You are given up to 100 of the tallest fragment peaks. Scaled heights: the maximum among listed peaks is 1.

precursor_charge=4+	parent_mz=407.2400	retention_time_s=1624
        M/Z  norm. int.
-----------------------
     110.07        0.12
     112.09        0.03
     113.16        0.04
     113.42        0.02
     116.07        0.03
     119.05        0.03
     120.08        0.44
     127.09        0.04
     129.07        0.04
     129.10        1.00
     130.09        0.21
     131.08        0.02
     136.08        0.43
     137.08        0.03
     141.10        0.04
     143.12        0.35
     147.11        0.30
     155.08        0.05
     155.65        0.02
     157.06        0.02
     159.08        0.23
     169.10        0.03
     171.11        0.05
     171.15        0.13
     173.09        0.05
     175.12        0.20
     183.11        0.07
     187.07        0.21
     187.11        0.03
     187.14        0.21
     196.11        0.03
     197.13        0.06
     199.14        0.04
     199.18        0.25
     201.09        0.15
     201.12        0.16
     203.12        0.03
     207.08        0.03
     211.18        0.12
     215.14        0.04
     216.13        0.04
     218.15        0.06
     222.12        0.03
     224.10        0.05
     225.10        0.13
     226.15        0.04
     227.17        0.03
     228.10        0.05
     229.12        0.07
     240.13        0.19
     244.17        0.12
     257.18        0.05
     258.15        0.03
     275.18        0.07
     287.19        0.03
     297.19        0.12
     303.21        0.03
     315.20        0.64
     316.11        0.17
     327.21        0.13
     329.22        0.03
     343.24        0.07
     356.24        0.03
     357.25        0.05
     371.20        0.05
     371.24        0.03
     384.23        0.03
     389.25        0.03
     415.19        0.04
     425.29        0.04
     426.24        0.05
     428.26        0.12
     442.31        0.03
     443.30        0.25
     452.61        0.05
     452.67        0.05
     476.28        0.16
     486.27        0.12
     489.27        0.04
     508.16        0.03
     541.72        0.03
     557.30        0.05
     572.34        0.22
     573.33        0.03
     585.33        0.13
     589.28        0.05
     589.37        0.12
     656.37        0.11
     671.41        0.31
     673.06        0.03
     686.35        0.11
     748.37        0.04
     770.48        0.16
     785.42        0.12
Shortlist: {"[+42.0106]-RKTLDAEVVEKPAK": "strong"}
PTMs: acetylation on the N-terminus
Calculated monoisotopic mass: 1624.9148 Da
Error: +9.9 ppm
Explained intensity: 40%
Source protein: Negative elongation factor A (NELFA, Q9H3P2)
Organism: Homo sapiens
Stretches of unproven order: R1-K2, L4-D5, A6-E7
Peak assignments: 112.09 imm(R-NH3), 129.10 y1-H2O, 130.09 y1-NH3, 147.11 y1, 201.12 y2-NH3, 218.15 y2, 297.19 y3-H2O, 315.20 y3, 316.11 int DAE, 327.21 b2, 415.19 int DAEV, 425.29 y4-H2O, 426.24 int EKPA, 428.26 b3, 443.30 y4, 572.34 y5, 656.37 b5, 671.41 y6, 770.48 y7

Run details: organism=Homo sapiens. The proteins had been digested by trypsin. The peptide ions were fragmented by HCD.